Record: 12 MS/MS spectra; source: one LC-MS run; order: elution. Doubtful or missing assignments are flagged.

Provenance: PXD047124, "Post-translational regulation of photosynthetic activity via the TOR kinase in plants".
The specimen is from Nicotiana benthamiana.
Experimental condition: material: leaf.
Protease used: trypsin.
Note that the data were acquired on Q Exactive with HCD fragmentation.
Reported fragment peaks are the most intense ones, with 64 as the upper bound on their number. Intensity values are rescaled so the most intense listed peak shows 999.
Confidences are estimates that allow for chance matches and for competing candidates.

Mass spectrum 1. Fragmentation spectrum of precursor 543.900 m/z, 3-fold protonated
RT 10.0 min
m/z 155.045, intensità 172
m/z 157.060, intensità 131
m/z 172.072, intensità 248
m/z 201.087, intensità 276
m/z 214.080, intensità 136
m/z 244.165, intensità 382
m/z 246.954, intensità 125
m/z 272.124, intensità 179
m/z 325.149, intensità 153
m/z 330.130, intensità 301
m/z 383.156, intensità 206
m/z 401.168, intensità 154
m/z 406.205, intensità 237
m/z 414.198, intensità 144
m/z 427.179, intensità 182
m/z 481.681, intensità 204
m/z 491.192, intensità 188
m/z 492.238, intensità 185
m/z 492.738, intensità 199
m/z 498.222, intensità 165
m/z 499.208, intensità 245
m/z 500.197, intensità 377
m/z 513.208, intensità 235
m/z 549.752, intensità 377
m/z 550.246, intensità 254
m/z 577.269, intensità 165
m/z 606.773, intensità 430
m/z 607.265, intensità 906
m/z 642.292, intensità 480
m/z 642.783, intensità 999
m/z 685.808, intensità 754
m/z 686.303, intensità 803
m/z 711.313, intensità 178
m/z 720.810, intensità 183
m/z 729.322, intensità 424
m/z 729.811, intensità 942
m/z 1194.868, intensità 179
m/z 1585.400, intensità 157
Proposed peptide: GNSSAN[Deamidated]DRYSGNSSGR
Estimated probability: 0.90
Modifications: deamidation on N6
Calculated mass: 1628.6775 Da
Peak annotations: 155.045 b2-17, 172.072 b2, 406.205 y4, 492.238 y9(2+), 492.738 y9(2+) iso1, 549.752 y10(2+), 577.269 y6, 607.265 y11(2+), 642.783 y12(2+), 686.303 y13(2+), 720.810 y14-18(2+), 729.811 y14(2+)

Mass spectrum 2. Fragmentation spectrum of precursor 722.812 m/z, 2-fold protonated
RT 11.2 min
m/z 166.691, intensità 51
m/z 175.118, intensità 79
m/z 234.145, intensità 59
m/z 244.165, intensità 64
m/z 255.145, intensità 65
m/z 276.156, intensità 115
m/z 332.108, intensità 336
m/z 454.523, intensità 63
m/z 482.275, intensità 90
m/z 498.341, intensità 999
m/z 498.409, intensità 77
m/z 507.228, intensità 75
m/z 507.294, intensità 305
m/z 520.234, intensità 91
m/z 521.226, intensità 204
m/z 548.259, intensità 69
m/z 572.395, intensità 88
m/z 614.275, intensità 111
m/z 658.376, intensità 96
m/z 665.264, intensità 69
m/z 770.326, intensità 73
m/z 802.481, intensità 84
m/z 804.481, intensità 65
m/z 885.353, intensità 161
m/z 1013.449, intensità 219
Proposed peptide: TDDVKDSDEYEK via the M+1 peak
Estimated probability: 0.99
Modifications: none
Calculated mass: 1442.6049 Da
Peak annotations: 276.156 y2, 332.108 b3, 507.228 y8(2+), 614.275 y10(2+), 770.326 y6, 885.353 y7, 1013.449 y8

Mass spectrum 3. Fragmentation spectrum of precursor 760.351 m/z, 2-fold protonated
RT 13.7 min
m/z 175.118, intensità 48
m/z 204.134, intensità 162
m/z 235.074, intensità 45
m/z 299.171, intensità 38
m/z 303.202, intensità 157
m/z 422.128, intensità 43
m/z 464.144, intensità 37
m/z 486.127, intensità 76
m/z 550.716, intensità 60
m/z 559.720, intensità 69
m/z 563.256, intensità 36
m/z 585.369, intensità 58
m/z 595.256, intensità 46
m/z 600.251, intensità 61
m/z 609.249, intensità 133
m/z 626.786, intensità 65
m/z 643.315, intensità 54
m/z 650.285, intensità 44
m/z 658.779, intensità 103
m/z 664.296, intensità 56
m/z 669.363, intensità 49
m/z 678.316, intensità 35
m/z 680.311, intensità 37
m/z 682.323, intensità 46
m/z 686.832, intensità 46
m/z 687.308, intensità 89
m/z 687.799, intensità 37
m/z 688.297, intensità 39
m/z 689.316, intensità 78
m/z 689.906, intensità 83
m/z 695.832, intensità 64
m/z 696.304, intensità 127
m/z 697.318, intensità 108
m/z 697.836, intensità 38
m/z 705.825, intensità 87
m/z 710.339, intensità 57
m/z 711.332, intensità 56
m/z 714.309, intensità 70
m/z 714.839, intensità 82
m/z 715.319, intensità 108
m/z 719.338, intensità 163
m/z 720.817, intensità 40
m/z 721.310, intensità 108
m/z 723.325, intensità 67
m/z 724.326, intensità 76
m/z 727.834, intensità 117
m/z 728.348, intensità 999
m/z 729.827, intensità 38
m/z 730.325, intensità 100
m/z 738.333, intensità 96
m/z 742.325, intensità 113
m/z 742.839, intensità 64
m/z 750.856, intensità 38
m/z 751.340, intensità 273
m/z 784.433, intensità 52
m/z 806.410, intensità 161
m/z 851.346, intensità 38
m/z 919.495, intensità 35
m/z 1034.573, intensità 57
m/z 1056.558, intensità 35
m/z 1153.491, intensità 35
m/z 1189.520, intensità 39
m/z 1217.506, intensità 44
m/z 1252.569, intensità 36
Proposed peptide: none found

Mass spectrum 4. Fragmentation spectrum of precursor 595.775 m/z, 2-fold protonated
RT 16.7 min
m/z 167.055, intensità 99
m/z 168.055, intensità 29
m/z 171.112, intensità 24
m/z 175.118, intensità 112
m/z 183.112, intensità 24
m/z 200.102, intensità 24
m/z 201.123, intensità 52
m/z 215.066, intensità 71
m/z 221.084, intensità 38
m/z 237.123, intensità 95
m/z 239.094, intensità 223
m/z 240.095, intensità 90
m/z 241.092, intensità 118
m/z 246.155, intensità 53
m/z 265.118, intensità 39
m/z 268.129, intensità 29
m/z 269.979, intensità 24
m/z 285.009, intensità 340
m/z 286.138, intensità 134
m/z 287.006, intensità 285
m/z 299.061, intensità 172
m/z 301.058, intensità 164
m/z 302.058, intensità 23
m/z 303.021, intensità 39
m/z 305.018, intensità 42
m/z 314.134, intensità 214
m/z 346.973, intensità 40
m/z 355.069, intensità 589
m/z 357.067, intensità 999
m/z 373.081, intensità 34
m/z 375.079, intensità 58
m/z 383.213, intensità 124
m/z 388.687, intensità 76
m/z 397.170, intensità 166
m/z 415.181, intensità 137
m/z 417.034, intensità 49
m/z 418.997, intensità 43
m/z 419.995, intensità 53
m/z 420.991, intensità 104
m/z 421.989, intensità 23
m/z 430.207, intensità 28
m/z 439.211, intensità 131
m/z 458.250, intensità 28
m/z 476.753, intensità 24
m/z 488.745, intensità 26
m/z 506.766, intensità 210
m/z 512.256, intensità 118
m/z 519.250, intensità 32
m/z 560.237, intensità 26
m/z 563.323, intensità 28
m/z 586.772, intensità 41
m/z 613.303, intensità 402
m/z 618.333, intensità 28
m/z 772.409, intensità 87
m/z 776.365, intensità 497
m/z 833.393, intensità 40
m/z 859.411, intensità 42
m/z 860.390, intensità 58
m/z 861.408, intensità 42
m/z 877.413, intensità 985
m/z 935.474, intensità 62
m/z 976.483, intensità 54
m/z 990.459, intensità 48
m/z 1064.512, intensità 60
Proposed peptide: [Formyl]-DAVTYTEHAR
Estimated probability: 0.85
Modifications: formylation on the N-terminus
Calculated mass: 1189.5364 Da
Peak annotations: 171.112 internal AV, 175.118 y1, 183.112 internal VT-18, 201.123 internal VT, 215.066 b2, 237.123 internal TY-28, 246.155 y2, 265.118 internal TY, 286.138 a3, 314.134 b3, 383.213 y3, 388.687 y6(2+), 397.170 b4-18, 415.181 b4, 430.207 y7-18(2+), 439.211 y7(2+), 488.745 y8(2+), 512.256 y4, 560.237 b5-18, 586.772 parent-18(2+), 613.303 y5, 776.365 y6, 859.411 y7-18, 860.390 y7-17, 877.413 y7, 976.483 y8

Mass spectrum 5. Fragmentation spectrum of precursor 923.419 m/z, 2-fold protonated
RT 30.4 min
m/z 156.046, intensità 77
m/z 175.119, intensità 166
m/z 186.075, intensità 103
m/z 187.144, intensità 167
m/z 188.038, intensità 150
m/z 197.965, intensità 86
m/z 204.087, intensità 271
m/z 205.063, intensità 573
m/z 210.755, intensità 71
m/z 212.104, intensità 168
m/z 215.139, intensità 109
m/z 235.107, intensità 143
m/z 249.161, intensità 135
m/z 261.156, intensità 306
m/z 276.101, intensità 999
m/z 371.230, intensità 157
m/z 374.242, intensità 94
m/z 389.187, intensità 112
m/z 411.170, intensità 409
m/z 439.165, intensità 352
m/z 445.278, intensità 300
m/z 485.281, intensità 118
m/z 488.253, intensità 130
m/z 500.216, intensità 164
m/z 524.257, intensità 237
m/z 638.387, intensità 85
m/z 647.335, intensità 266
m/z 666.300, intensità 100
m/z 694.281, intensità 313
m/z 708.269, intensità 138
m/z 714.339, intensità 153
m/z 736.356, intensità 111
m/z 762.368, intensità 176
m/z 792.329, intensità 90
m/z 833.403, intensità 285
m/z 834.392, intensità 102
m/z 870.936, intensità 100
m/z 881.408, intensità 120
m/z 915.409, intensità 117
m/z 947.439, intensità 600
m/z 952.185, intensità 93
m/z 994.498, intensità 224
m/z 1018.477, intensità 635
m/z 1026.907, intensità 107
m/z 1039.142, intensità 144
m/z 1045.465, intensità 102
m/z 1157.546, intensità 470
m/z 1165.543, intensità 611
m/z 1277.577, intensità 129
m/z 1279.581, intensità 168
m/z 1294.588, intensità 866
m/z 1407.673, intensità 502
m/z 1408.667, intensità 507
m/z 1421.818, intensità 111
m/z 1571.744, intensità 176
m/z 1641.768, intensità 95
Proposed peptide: no confident match

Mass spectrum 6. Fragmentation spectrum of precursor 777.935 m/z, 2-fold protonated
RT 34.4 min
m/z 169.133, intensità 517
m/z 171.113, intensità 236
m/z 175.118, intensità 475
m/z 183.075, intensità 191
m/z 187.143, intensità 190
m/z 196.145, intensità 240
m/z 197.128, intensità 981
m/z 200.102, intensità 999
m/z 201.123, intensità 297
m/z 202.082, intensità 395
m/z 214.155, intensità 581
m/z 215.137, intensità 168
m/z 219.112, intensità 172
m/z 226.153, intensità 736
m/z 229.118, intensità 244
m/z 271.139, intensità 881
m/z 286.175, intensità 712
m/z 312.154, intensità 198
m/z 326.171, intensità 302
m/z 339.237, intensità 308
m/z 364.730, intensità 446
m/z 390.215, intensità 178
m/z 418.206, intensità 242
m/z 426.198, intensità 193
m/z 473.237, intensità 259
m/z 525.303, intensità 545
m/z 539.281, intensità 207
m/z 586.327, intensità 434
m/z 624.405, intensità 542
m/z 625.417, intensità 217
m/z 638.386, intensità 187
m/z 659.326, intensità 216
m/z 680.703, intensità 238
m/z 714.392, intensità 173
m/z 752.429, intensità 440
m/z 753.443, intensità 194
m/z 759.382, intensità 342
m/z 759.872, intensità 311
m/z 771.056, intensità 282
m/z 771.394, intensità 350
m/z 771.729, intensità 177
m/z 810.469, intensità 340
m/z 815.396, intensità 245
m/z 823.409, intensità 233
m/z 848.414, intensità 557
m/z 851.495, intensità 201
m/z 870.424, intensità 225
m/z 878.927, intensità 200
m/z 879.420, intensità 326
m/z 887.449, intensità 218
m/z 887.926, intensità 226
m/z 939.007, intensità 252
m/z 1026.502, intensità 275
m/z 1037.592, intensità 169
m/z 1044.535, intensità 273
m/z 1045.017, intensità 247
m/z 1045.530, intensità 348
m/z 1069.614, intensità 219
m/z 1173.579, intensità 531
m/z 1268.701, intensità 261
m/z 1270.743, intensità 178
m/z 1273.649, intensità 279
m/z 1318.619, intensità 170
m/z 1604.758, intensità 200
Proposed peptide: AQAFVNLGEPKIPVA via the M+1 peak
Estimated probability: 0.99
Modifications: none
Calculated mass: 1552.8613 Da
Peak annotations: 171.113 y2-18, 183.075 b2-17, 200.102 b2, 271.139 b3, 286.175 y3, 339.237 internal PKI, 390.215 a4, 418.206 b4, 624.405 y6, 753.443 y7, 810.469 y8, 1037.592 y10, 1268.701 b12

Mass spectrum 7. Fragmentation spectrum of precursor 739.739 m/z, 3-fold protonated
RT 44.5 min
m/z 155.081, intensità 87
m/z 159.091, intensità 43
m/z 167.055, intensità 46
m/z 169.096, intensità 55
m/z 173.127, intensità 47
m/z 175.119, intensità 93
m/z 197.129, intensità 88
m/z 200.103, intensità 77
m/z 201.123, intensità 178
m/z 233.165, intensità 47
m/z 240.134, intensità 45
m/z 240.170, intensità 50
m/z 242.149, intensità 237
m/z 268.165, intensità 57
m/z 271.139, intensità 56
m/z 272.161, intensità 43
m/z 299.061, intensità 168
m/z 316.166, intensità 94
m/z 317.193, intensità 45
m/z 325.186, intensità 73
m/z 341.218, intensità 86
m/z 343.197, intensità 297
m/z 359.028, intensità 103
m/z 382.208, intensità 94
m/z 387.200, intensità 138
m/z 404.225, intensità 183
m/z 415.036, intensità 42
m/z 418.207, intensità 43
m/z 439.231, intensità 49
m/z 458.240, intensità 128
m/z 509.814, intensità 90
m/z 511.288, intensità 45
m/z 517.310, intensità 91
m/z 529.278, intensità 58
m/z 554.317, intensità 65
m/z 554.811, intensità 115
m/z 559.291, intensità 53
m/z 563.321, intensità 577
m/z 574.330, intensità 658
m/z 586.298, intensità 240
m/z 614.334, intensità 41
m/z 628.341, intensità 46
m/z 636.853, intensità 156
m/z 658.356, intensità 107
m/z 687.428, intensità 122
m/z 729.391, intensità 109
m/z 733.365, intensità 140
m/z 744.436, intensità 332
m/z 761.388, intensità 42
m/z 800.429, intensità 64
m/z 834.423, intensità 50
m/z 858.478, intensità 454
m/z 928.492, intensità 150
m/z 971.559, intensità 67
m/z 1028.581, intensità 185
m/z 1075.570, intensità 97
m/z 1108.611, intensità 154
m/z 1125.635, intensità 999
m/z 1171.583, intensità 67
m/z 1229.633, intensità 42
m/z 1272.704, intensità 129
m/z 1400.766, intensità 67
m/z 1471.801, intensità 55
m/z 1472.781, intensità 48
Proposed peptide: ASVTPAFAAQFPGLNGLGLSAAR via the M+1 peak
Estimated probability: 0.90
Modifications: none
Calculated mass: 2215.1750 Da
Peak annotations: 155.081 internal PG, 169.096 internal PA, 173.127 internal VT-28, 175.119 y1, 200.103 internal AQ, 201.123 internal VT, 240.134 b3-18, 268.165 internal PGL, 271.139 internal AAQ, 272.161 internal LSA, 316.166 internal PAF, 317.193 y3, 341.218 internal GLGL, 343.197 internal LSAA, 382.208 internal PGLN, 387.200 y4-17, 404.225 y4, 418.207 internal FAAQ, 439.231 internal PGLNG, 458.240 internal PAFAA, 517.310 y5, 554.317 y12-18(2+), 554.811 y12-17(2+), 563.321 y12(2+), 574.330 y6, 586.298 internal PAFAAQ, 628.341 y13-17(2+), 636.853 y13(2+), 744.436 y8, 858.478 y9, 971.559 y10, 1028.581 y11, 1108.611 y12-17, 1125.635 y12, 1171.583 b12-17, 1272.704 y13, 1400.766 y14, 1471.801 y15

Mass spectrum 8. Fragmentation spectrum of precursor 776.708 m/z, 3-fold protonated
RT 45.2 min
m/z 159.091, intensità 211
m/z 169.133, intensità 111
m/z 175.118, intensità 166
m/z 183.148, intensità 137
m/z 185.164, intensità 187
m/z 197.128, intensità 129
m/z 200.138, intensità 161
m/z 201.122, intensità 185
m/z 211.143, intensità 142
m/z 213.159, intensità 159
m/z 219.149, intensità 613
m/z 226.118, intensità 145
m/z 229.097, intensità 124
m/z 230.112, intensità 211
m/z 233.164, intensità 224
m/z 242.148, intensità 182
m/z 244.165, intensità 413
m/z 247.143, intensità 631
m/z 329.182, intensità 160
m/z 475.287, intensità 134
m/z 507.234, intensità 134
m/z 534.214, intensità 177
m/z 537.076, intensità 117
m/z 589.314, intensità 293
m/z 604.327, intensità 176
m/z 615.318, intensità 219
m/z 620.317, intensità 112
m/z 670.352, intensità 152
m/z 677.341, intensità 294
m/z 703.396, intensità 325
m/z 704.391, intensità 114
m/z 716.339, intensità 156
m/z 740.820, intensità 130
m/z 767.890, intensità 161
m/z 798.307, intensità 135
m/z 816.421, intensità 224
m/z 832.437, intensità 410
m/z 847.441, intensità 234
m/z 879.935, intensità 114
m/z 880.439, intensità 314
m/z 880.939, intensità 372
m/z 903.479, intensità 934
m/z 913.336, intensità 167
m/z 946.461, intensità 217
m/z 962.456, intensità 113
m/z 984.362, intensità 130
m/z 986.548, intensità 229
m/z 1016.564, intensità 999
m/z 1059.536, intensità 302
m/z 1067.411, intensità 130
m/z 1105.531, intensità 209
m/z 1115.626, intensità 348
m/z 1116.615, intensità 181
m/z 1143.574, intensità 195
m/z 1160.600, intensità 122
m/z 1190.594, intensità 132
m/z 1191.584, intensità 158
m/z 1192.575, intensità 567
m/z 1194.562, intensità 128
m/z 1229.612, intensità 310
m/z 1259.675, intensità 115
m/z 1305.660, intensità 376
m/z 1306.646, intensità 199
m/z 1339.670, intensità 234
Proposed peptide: LPMFGC[Trioxidation]TDATQVLAEVEEAKK
Estimated probability: 0.85
Modifications: trioxidation on C6
Calculated mass: 2327.1025 Da
Peak annotations: 183.148 a2, 211.143 b2, 329.182 internal TQV, 475.287 y4, 604.327 y5, 703.396 y6, 798.307 b7, 816.421 y15(2+), 832.437 y7, 903.479 y8, 913.336 b8, 984.362 b9, 1016.564 y9, 1067.411 b10-18, 1115.626 y10

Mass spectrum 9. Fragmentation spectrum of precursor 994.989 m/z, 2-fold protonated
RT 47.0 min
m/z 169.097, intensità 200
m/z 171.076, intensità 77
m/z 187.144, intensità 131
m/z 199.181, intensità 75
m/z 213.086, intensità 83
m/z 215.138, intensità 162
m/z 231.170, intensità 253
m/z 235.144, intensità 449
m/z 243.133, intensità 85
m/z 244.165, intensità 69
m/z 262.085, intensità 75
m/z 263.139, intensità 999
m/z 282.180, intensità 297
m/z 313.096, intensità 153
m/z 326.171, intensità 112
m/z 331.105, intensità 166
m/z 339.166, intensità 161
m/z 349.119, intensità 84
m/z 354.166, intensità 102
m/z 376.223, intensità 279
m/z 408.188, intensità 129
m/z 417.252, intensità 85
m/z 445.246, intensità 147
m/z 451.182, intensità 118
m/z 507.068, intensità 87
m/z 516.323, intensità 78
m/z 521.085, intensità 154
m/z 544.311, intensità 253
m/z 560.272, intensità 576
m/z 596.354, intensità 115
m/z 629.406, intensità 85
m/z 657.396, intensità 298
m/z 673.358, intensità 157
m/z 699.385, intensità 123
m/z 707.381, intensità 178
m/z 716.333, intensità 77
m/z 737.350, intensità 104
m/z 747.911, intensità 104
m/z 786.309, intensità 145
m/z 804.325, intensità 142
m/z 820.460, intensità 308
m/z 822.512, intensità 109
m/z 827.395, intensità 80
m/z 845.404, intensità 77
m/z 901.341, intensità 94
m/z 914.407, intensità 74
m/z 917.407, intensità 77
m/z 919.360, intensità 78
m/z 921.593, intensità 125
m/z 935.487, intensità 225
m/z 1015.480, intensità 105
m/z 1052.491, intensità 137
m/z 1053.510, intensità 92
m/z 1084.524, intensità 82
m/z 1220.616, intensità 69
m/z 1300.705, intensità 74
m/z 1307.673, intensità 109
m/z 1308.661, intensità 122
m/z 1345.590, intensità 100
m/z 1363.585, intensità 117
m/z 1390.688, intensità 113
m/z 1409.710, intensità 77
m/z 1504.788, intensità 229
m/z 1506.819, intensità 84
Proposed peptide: YVLPALYDPSTSTC[Carbamidomethyl]STLV via the M+2 peak
Estimated probability: 0.99
Modifications: carbamidomethylation on C14
Calculated mass: 1985.9656 Da
Peak annotations: 231.170 y2, 235.144 a2, 263.139 b2, 282.180 internal LPA, 331.105 internal STC[Carbamidomethyl]-18, 349.119 internal STC[Carbamidomethyl], 376.223 b3, 445.246 internal PALY, 544.311 b5, 560.272 internal PALYD, 629.406 a6, 657.396 b6, 820.460 b7, 935.487 b8, 1052.491 y10, 1220.616 b11, 1390.688 b13-18

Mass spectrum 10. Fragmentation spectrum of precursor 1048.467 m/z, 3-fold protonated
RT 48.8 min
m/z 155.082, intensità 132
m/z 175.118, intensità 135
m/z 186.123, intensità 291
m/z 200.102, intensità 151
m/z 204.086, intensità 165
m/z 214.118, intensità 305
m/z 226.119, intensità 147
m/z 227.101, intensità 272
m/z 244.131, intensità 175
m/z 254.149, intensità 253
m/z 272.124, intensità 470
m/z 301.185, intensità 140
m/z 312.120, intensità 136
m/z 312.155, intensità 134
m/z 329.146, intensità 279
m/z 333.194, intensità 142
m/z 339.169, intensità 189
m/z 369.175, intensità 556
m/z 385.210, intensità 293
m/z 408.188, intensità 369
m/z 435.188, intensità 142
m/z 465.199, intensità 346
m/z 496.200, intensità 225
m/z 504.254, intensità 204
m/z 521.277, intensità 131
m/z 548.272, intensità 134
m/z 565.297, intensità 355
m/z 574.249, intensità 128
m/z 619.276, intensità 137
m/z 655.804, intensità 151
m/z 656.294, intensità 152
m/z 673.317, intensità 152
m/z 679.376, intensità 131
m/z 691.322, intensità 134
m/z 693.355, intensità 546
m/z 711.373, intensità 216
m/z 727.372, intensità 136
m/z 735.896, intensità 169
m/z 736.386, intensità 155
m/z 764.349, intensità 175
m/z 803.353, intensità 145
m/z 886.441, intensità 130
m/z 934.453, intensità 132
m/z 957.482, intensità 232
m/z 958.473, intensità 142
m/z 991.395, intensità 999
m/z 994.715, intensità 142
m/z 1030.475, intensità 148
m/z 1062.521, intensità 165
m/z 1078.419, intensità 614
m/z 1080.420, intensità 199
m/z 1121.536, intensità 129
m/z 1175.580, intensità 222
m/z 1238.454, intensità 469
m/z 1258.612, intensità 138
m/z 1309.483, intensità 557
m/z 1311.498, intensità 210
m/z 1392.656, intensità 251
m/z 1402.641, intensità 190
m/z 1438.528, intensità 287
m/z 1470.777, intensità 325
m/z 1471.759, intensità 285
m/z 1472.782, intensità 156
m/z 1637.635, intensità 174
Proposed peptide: N[Deamidated]GVIYDTGLQITDIAQEAC[Carbamidomethyl]SPC[Carbamidomethyl]DDGNWK via the M+2 peak
Estimated probability: 0.90
Modifications: deamidation on N1, carbamidomethylation on C19 and carbamidomethylation on C22
Calculated mass: 3140.3703 Da
Peak annotations: 244.131 a3, 272.124 b3, 329.146 internal AQE, 333.194 y2, 385.210 b4, 496.200 y8(2+), 504.254 y4, 548.272 b5, 619.276 y5, 764.349 b7, 803.353 b8-18, 934.453 b9, 991.395 y8, 1062.521 b10, 1078.419 y9, 1175.580 b11, 1238.454 y10, 1258.612 b12-18, 1309.483 y11, 1438.528 y12, 1637.635 y14

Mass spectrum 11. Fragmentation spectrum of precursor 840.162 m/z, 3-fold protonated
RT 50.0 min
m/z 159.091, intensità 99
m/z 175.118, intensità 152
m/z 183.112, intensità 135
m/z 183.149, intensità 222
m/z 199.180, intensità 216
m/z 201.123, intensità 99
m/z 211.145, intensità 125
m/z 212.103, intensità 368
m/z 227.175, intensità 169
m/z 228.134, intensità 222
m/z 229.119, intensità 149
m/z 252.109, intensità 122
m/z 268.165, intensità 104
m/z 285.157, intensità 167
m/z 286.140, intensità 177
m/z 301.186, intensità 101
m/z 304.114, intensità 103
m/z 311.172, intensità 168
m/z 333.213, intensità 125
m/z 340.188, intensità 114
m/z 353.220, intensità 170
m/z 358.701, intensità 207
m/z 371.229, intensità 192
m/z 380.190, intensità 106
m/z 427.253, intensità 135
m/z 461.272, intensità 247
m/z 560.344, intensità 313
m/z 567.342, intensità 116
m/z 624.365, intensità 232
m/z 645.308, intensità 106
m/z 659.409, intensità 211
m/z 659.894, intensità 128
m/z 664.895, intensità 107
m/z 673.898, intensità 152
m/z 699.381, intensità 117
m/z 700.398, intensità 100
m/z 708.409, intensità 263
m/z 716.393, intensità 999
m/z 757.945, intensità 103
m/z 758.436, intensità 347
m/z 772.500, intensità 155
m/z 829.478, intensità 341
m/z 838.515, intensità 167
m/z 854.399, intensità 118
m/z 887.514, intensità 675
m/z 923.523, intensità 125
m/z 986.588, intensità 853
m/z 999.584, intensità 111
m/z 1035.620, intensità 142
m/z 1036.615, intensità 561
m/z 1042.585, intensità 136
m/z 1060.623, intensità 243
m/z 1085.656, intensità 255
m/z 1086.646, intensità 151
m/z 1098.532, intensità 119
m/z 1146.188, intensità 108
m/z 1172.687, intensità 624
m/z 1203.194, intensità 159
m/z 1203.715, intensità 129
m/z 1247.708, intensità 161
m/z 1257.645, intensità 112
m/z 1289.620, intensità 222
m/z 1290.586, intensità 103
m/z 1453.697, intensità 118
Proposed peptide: LN[Deamidated]GIALRVPTPNVSVVDLVVQVSK
Estimated probability: 0.90
Modifications: deamidation on N2
Calculated mass: 2517.4530 Da
Peak annotations: 201.123 a2, 212.103 internal PN, 228.134 internal VQ, 229.119 b2, 286.140 b3, 311.172 internal PNV, 333.213 y3, 427.253 internal VVDL, 461.272 y4, 560.344 y5, 567.342 b11(2+), 624.365 b12(2+), 659.409 y6, 664.895 b13-18(2+), 673.898 b13(2+), 708.409 b14-18(2+), 757.945 b15-18(2+), 758.436 b15-17(2+), 772.500 y7, 838.515 b8, 887.514 y8, 986.588 y9, 1036.615 b10, 1060.623 y20(2+), 1085.656 y10, 1172.687 y11, 1203.194 y23(2+), 1247.708 b12

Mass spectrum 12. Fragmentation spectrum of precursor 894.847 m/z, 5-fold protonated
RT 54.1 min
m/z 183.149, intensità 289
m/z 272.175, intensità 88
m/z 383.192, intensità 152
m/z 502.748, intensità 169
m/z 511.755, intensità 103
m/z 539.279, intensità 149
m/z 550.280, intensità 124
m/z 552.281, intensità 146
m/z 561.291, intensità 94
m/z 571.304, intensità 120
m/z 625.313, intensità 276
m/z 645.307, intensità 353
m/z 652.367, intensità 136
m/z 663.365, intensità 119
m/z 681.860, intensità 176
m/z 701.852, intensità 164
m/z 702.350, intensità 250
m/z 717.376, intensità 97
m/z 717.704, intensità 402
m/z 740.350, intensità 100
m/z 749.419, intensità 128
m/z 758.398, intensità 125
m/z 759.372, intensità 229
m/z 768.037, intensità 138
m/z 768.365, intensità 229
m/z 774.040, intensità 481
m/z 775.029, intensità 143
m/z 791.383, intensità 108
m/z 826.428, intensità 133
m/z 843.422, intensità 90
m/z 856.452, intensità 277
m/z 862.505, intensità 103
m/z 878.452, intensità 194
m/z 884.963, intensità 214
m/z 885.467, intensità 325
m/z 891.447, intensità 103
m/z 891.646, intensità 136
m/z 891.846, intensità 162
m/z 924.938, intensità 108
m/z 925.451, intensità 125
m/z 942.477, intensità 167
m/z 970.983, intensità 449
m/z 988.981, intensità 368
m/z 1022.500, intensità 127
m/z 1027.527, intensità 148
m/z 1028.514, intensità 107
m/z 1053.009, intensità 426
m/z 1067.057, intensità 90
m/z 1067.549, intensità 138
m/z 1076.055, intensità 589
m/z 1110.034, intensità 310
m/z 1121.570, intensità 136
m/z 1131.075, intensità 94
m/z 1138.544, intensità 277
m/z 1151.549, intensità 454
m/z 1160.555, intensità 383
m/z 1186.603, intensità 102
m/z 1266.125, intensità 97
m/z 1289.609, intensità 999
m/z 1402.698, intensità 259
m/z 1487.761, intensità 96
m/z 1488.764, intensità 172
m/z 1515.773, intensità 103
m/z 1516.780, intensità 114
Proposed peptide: unknown